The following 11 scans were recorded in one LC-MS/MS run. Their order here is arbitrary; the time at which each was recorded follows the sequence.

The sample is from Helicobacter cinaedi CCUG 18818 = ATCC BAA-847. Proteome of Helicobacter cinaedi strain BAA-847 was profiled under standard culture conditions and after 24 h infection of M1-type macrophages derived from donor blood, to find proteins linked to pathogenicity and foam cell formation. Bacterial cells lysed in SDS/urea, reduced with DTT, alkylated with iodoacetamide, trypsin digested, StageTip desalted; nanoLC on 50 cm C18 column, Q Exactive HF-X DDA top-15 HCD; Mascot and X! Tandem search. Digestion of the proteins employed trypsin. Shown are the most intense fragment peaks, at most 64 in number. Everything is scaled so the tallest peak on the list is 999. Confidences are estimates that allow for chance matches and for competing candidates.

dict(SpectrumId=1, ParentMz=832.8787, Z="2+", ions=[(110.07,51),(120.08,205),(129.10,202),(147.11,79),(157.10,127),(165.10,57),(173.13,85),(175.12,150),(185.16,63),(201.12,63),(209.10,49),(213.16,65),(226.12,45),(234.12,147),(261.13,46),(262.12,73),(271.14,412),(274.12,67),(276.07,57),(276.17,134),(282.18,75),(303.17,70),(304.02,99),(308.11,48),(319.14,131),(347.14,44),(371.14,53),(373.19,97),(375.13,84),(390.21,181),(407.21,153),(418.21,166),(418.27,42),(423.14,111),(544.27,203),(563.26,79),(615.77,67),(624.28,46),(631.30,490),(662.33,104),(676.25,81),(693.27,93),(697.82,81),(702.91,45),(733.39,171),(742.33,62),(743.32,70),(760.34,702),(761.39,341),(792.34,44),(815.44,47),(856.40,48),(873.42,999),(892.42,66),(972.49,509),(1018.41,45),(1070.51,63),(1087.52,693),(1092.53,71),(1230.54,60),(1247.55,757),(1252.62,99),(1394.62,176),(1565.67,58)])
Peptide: VGNFC[+57.0215]DVIESHMTR
Match probability: 99%
Fragment ions:
  175.12 y1 +R
  276.17 y2 +T
  407.21 y3 +M
  544.27 y4 +H
  631.30 y5 +S
  760.34 y6 +E
  873.42 y7 +I
  972.49 y8 +V
  1087.52 y9 +D
  1247.55 y10 +C[+57.0215]
  624.28 y10++
  1394.62 y11 +F
  697.82 y11++
  1565.67 y13 +GN
  157.10 b2 +VG
  271.14 b3 +N
  418.21 b4 +F
  693.27 b6 +C[+57.0215]D
  792.34 b7 +V
  742.33 y6-H2O
  743.32 y6-NH3
  856.40 y7-NH3
  1070.51 y9-NH3
  1230.54 y10-NH3
  615.77 y10-NH3++
  676.25 b6-NH3
  129.10 a2
  390.21 a4
  185.16 int VI-CO
  213.16 int VI
  234.12 int NF-CO
  262.12 int NF
  276.07 int C[+57.0215]D
  308.11 int FC[+57.0215]
  319.14 int GNF
  375.13 int C[+57.0215]DV
  423.14 int FC[+57.0215]D
  110.07 H immonium
  120.08 F immonium
Eluted at 86.5 min

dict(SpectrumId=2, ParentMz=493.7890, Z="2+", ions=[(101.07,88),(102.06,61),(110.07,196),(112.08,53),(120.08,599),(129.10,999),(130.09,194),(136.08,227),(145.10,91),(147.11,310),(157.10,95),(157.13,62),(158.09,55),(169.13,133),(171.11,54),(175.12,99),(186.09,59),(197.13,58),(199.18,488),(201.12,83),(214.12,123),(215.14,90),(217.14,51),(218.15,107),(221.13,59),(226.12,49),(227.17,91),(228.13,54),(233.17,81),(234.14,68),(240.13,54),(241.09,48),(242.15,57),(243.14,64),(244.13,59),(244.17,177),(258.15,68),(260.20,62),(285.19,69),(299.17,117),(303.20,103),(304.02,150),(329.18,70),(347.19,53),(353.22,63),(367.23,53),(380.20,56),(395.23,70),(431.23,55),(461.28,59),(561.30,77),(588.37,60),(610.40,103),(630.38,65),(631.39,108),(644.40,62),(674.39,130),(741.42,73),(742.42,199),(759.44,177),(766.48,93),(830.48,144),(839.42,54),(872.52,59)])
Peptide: GVGVIM[+15.9949]VAPK
Match probability: 99%
Fragment ions:
  147.11 y1 +K
  244.17 y2 +P
  561.30 y5 +M[+15.9949]VA
  674.39 y6 +I
  830.48 y8 +GV
  157.10 b2 +GV
  214.12 b3 +G
  130.09 y1-NH3
  610.40 y6-CH4SO
  329.18 y6-NH3++
  766.48 y8-CH4SO
  129.10 a2
Eluted at 68.0 min

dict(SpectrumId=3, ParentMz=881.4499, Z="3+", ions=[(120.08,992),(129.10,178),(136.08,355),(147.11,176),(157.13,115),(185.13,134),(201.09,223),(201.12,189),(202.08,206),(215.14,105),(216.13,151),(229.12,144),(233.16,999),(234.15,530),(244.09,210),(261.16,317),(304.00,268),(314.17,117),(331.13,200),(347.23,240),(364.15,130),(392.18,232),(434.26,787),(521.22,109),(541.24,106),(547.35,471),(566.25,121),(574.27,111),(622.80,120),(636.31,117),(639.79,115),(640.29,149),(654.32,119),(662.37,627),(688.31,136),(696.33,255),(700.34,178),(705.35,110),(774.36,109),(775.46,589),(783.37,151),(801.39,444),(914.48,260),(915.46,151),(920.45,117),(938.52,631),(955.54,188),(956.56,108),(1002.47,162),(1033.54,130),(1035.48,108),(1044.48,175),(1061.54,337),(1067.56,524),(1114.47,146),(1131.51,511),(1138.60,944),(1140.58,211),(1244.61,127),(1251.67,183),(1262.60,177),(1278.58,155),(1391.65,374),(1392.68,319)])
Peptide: IFSGSAHTLFSNELAEYLDISLSK
Match probability: 99%
Fragment ions:
  147.11 y1 +K
  234.15 y2 +S
  347.23 y3 +L
  434.26 y4 +S
  547.35 y5 +I
  662.37 y6 +D
  775.46 y7 +L
  938.52 y8 +Y
  1067.56 y9 +E
  1138.60 y10 +A
  1251.67 y11 +L
  261.16 b2 +IF
  700.34 b7
  801.39 b8 +T
  914.48 b9 +L
  1061.54 b10 +F
  1262.60 b12 +SN
  1391.65 b13 +E
  696.33 b13++
  129.10 y1-H2O
  216.13 y2-H2O
  783.37 b8-H2O
  1244.61 b12-H2O
  622.80 b12-H2O++
  233.16 a2
  1033.54 a10
  157.13 int LA-CO
  185.13 int LA
  201.09 int AE
  201.12 int IS
  202.08 int SN
  215.14 int TL
  229.12 int LD
  244.09 int NE
  314.17 int ELA
  331.13 int SNE
  364.15 int AEY
  392.18 int YLD
  521.22 int EYLD
  120.08 F immonium
  136.08 Y immonium
Eluted at 121.1 min

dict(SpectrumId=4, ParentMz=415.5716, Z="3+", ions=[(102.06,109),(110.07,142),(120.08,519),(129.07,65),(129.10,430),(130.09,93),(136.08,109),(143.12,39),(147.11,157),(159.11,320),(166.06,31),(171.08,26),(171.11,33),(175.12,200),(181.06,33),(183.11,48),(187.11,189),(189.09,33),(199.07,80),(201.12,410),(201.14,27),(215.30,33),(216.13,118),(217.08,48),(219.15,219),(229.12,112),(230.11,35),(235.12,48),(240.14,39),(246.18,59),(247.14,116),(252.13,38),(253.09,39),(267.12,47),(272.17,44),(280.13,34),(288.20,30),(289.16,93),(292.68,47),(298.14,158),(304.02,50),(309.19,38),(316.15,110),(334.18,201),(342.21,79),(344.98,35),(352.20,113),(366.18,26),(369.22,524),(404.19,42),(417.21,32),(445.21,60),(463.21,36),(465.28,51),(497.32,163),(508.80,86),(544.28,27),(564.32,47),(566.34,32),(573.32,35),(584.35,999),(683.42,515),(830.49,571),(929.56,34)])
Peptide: VESVFVSKPPR
Match probability: 99%
Fragment ions:
  175.12 y1 +R
  272.17 y2 +P
  369.22 y3 +P
  497.32 y4 +K
  584.35 y5 +S
  292.68 y5++
  683.42 y6 +V
  342.21 y6++
  830.49 y7 +F
  929.56 y8 +V
  465.28 y8++
  508.80 y9++ +S
  573.32 y10++ +E
  229.12 b2 +VE
  316.15 b3 +S
  352.20 y3-NH3
  566.34 y5-H2O
  564.32 y10-H2O++
  298.14 b3-H2O
  201.12 a2
  159.11 int SV-CO
  187.11 int SV
  189.09 int ES-CO
  199.07 int ES-H2O
  216.13 int SK
  217.08 int ES
  219.15 int VF-CO
  247.14 int VF
  334.18 int SVF
  102.06 E immonium
  120.08 F immonium
Eluted at 48.3 min

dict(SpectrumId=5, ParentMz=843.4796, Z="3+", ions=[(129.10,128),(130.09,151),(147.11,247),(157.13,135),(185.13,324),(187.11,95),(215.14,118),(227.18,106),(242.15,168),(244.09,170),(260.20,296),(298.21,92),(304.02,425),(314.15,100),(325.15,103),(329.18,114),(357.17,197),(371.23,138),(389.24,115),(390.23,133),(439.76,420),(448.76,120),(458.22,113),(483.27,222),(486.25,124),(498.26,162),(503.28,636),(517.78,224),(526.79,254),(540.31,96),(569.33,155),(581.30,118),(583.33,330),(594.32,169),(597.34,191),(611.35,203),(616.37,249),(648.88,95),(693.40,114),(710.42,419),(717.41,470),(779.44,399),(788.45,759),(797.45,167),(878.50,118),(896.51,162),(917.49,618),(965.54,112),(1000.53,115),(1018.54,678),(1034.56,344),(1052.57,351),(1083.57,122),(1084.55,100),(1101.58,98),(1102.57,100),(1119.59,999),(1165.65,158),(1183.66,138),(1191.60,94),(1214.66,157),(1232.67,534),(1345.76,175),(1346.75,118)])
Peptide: IALQNAVSVSSLLLTTEATINEIK
Match probability: 99%
Fragment ions:
  147.11 y1 +K
  260.20 y2 +I
  389.24 y3 +E
  503.28 y4 +N
  616.37 y5 +I
  717.41 y6 +T
  788.45 y7 +A
  917.49 y8 +E
  1018.54 y9 +T
  1119.59 y10 +T
  1232.67 y11 +L
  1345.76 y12 +L
  185.13 b2 +IA
  298.21 b3 +L
  540.31 b5 +QN
  611.35 b6 +A
  710.42 b7 +V
  797.45 b8 +S
  896.51 b9 +V
  1183.66 b12 +SSL
  129.10 y1-H2O
  130.09 y1-NH3
  371.23 y3-H2O
  486.25 y4-NH3
  1000.53 y9-H2O
  1101.58 y10-H2O
  1102.57 y10-NH3
  1214.66 y11-H2O
  594.32 b6-NH3
  693.40 b7-NH3
  779.44 b8-H2O
  878.50 b9-H2O
  965.54 b10-H2O
  1052.57 b11-H2O
  1165.65 b12-H2O
  157.13 a2
  187.11 int VS
  215.14 int LT
  227.18 int LL
  242.15 int LQ
  244.09 int NE
  314.15 int QNA
  329.18 int TIN
  458.22 int TINE
Eluted at 127.6 min

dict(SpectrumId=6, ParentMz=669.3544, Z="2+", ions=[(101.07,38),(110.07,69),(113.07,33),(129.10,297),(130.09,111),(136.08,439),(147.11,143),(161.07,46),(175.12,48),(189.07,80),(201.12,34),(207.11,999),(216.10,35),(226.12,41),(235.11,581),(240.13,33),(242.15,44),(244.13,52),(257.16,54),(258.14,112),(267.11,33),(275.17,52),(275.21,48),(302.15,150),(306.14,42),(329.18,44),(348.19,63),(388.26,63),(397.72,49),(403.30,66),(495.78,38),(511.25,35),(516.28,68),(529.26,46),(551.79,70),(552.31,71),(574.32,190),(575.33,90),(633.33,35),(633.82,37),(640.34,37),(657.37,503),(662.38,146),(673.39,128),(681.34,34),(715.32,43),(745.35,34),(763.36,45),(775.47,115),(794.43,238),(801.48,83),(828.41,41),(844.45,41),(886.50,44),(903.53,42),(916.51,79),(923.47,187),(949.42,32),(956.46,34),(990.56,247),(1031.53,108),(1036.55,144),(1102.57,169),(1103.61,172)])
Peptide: GMIIEHPNSAIR
Match probability: 99%
Fragment ions:
  175.12 y1 +R
  657.37 y6
  794.43 y7 +H
  397.72 y7++
  923.47 y8 +E
  1036.55 y9 +I
  189.07 b2 +GM
  302.15 b3 +I
  681.34 b6 +IEH
  640.34 y6-NH3
  161.07 a2
  110.07 H immonium
Probably mixed in: SFLSQLSGDKKK (2+), giving y1 147.11, b2 235.11, y2 275.21, b3 348.19, y3 403.30, y6 662.38, y7 775.47, y9 990.56
Eluted at 50.8 min

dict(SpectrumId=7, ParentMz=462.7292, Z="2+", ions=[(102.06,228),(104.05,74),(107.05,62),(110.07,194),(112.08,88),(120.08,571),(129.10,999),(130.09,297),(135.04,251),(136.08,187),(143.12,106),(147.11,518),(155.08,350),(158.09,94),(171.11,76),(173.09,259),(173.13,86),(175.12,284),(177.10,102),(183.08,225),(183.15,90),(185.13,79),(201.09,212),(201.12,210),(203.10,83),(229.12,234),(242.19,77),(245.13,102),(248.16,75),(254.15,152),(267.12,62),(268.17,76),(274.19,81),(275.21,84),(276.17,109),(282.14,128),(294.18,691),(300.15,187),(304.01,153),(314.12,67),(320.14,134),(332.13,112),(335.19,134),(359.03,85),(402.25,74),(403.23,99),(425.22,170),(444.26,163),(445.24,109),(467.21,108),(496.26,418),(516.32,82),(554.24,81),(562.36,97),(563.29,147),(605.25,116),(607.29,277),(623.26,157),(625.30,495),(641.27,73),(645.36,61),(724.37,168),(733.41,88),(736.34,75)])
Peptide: EAVEAMFK
Match probability: 99%
Fragment ions:
  147.11 y1 +K
  294.18 y2 +F
  425.22 y3 +M
  496.26 y4 +A
  625.30 y5 +E
  724.37 y6 +V
  201.09 b2 +EA
  300.15 b3 +V
  129.10 y1-H2O
  130.09 y1-NH3
  276.17 y2-H2O
  607.29 y5-H2O
  183.08 b2-H2O
  282.14 b3-H2O
  102.06 a1
  173.09 a2
  143.12 int AV-CO
  171.11 int AV
  201.12 int VE-CO
  229.12 int VE
  314.12 int EAM-H2O
  332.13 int EAM
  104.05 M immonium
  120.08 F immonium
Eluted at 63.3 min

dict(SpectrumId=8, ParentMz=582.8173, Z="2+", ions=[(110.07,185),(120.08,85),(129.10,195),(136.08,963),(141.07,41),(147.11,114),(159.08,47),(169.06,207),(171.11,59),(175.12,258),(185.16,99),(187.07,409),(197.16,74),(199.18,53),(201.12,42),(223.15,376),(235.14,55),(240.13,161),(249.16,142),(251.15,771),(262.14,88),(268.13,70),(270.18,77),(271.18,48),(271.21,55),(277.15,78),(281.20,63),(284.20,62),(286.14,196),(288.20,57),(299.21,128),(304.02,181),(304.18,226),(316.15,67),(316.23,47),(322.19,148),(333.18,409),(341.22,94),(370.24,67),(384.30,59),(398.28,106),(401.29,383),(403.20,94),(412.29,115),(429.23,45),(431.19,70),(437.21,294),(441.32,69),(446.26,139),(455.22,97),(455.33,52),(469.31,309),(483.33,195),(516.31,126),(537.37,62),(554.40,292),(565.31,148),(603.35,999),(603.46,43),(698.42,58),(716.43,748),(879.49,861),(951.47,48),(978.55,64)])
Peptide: EGVYLSDLLR
Match probability: 99%
Fragment ions:
  175.12 y1 +R
  288.20 y2 +L
  401.29 y3 +L
  516.31 y4 +D
  603.35 y5 +S
  716.43 y6 +L
  879.49 y7 +Y
  978.55 y8 +V
  187.07 b2 +EG
  286.14 b3 +V
  271.18 y2-NH3
  698.42 y6-H2O
  169.06 b2-H2O
  268.13 b3-H2O
  431.19 b4-H2O
  159.08 a2
  201.12 int LS
  249.16 int YL-CO
  277.15 int YL
  316.15 int LSD
  429.23 int LSDL
  136.08 Y immonium
Eluted at 108.2 min

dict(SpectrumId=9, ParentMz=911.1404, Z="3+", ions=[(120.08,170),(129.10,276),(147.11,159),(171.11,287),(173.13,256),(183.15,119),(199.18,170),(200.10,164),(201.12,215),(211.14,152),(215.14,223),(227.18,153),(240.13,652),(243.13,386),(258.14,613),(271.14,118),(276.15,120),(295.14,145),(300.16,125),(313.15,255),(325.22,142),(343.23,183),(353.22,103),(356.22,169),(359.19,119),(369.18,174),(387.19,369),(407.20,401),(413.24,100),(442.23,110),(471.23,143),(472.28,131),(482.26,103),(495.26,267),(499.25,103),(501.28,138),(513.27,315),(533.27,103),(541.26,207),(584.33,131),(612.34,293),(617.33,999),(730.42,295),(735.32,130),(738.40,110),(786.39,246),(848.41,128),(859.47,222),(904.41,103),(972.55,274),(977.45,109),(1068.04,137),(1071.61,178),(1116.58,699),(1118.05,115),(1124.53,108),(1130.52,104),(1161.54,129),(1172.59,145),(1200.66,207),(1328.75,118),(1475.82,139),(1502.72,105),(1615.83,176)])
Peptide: IGSLEPSQIDSEFKEVLELPIMEK
Match probability: 99%
Fragment ions:
  147.11 y1 +K
  276.15 y2 +E
  407.20 y3 +M
  617.33 y5 +PI
  730.42 y6 +L
  859.47 y7 +E
  972.55 y8 +L
  1071.61 y9 +V
  1200.66 y10 +E
  1328.75 y11 +K
  1475.82 y12 +F
  738.40 y12++
  1068.04 y18++
  1116.58 y19++ +P
  171.11 b2 +IG
  258.14 b3 +S
  129.10 y1-H2O
  1172.59 y20-NH3++
  240.13 b3-H2O
  353.22 b4-H2O
  482.26 b5-H2O
  173.13 int SL-CO
  183.15 int LP-CO
  201.12 int SL
  211.14 int LP
  215.14 int LE-CO
  243.13 int LE
  295.14 int PSQ-H2O
  313.15 int PSQ
  356.22 int LEL
  387.19 int GSLE
  471.23 int PIME
  120.08 F immonium
Eluted at 121.3 min

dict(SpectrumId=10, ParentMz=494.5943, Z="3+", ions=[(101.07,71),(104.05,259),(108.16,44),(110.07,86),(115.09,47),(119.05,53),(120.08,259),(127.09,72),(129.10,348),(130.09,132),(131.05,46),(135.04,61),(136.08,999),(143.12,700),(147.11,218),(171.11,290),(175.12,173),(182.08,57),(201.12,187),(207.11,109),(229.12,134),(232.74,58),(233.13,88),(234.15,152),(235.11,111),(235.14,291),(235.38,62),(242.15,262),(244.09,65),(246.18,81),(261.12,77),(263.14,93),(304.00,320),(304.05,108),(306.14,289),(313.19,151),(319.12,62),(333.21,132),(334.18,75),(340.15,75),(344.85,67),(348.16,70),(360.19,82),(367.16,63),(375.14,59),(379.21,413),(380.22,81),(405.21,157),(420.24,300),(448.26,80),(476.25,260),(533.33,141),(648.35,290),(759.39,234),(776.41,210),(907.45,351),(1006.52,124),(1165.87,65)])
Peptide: AVAAYVMQDISSVK
Match probability: 99%
Fragment ions:
  147.11 y1 +K
  246.18 y2 +V
  333.21 y3 +S
  420.24 y4 +S
  533.33 y5 +I
  648.35 y6 +D
  776.41 y7 +Q
  907.45 y8 +M
  1006.52 y9 +V
  171.11 b2 +AV
  242.15 b3 +A
  313.19 b4 +A
  476.25 b5 +Y
  129.10 y1-H2O
  130.09 y1-NH3
  759.39 y7-NH3
  143.12 a2
  448.26 a5
  201.12 int IS
  229.12 int DI
  235.14 int YV-CO
  244.09 int QD
  263.14 int YV
  306.14 int AAY
  375.14 int MQD
  405.21 int VAAY
  101.07 Q immonium
  104.05 M immonium
  136.08 Y immonium
Eluted at 96.6 min

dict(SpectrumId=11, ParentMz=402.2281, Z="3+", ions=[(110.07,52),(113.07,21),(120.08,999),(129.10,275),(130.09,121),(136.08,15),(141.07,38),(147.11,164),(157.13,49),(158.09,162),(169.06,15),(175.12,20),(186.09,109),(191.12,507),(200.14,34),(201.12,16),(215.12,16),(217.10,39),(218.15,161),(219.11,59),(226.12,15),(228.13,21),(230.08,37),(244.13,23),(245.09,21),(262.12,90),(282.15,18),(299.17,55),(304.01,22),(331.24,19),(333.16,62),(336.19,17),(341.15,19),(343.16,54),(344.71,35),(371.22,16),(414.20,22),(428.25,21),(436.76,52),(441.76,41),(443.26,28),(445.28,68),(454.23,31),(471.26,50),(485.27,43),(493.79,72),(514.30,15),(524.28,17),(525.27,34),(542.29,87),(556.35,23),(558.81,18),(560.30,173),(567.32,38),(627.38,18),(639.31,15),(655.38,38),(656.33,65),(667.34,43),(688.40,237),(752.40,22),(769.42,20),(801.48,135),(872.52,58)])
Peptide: AFNALKDNIAK
Match probability: 99%
Fragment ions:
  147.11 y1 +K
  218.15 y2 +A
  331.24 y3 +I
  445.28 y4 +N
  560.30 y5 +D
  688.40 y6 +K
  344.71 y6++
  801.48 y7 +L
  872.52 y8 +A
  436.76 y8++
  493.79 y9++ +N
  567.32 y10++ +F
  219.11 b2 +AF
  333.16 b3 +N
  129.10 y1-H2O
  130.09 y1-NH3
  200.14 y2-H2O
  201.12 y2-NH3
  428.25 y4-NH3
  542.29 y5-H2O
  336.19 y6-NH3++
  485.27 y9-NH3++
  558.81 y10-NH3++
  191.12 a2
  158.09 int NA-CO
  186.09 int NA
  228.13 int NI
  230.08 int DN
  244.13 int KD
  262.12 int FN
  299.17 int NAL
  343.16 int DNI
  414.20 int DNIA
  471.26 int LKDN
  120.08 F immonium
Eluted at 50.5 min